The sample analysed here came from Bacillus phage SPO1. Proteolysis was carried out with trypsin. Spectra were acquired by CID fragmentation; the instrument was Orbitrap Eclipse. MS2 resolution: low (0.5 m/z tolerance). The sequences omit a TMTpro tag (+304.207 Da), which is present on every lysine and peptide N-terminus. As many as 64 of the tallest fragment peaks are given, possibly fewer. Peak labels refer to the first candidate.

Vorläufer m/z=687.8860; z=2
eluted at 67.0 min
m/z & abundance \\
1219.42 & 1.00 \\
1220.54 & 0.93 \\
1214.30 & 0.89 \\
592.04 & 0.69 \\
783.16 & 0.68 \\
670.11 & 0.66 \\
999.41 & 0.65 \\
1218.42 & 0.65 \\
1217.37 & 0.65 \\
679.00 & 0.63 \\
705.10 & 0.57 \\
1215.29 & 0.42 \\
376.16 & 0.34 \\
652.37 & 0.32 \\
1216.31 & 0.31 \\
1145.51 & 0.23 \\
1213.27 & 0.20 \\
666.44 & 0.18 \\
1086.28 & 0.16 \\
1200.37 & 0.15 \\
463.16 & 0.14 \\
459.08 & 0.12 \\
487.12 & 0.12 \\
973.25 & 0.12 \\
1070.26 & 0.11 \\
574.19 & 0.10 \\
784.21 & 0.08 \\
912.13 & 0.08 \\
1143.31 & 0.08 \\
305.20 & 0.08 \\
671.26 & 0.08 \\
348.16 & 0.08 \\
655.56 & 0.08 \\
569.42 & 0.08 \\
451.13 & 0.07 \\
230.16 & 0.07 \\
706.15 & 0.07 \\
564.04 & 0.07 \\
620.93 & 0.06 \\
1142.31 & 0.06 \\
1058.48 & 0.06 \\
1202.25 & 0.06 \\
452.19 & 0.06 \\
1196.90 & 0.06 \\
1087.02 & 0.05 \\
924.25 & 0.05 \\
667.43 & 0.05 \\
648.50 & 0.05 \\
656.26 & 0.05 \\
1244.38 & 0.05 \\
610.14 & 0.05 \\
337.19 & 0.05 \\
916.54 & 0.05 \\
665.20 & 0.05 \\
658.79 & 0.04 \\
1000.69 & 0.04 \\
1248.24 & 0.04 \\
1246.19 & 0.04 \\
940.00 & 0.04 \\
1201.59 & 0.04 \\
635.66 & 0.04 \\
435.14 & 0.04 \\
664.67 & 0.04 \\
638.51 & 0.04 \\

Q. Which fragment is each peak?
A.
* 230.16 = y5++
* 348.16 = a1+
* 376.16 = b1+
* 435.14 = a2+
* 459.08 = y5+
* 463.16 = b2+
* 564.04 = a3+
* 574.19 = b3-H2O+
* 592.04 = b3+
* 670.11 = y7+
* 671.26 = y7+ M+1
* 679.00 = precursor-H2O++
* 705.10 = b4+
* 706.15 = b4+ M+1
* 783.16 = y8+
* 912.13 = y9+
* 973.25 = b7+
* 999.41 = y10+
* 1086.28 = b8+
* 1143.31 = b9+
* 1200.37 = b10+

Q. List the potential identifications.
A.
  ASELPNGIGGR	99%

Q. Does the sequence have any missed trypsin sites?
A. No.

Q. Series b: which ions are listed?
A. b1, b2, b3, b4, b7, b8, b9 and b10.